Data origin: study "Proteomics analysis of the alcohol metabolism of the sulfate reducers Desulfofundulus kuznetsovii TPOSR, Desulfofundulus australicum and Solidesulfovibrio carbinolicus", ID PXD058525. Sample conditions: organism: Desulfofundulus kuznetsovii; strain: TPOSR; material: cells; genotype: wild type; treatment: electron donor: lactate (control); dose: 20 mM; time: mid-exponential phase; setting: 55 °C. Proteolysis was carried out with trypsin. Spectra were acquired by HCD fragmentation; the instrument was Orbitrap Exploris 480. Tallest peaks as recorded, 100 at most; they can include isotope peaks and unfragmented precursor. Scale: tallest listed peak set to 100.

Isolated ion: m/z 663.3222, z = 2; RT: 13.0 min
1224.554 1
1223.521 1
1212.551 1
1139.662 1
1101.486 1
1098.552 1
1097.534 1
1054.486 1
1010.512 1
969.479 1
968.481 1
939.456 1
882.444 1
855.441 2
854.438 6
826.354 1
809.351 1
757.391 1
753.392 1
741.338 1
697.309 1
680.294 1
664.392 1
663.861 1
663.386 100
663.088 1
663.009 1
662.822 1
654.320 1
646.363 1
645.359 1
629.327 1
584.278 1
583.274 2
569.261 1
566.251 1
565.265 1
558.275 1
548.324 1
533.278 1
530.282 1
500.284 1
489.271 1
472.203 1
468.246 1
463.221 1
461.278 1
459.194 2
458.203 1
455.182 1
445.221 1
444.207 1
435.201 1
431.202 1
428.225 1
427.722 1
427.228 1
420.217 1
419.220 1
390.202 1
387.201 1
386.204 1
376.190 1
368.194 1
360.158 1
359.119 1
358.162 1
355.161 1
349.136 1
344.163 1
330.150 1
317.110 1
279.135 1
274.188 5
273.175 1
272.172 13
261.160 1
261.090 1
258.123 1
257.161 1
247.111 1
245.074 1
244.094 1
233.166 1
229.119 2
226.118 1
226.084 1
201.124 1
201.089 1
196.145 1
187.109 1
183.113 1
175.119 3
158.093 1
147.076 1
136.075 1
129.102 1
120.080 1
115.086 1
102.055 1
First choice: LDENPQEIDPR (confidence 99%)
Elemental formula: C55H88N16O22; Calculated mass: 1324.6259 Da; Mass error: +3.0 ppm; Intensity explained: 25%; Cleavages seen: 10 of 10; Protein: Fructose-bisphosphate aldolase, class II (SAMN02745219_02846, A0A1M6KCB1); Position in protein: 247-257; Precursor neutral mass: 1324.630 Da; Stretches of unproven order: none
Interpreted peaks:
102.055 imm E
158.093 y1-NH3
175.119 y1
201.124 a2
226.084 internal EN-H2O
226.118 internal PQ
229.119 b2
244.094 internal EN
272.172 y2
273.175 y2 M+1
355.161 internal PQE
358.162 b3
359.119 internal DEN
387.201 y3
427.722 y7++
428.225 y7++ M+1
444.207 a4
455.182 b4-NH3
468.246 internal PQEI
472.203 b4
500.284 y4
569.261 b5
583.274 internal PQEID
584.278 internal PQEID M+1
629.327 y5
654.320 precursor-H2O++
680.294 b6-NH3
697.309 b6
757.391 y6
826.354 b7
854.438 y7
855.441 y7 M+1
939.456 b8
968.481 y8
969.479 y8 M+1
1054.486 b9
1097.534 y9
1212.551 y10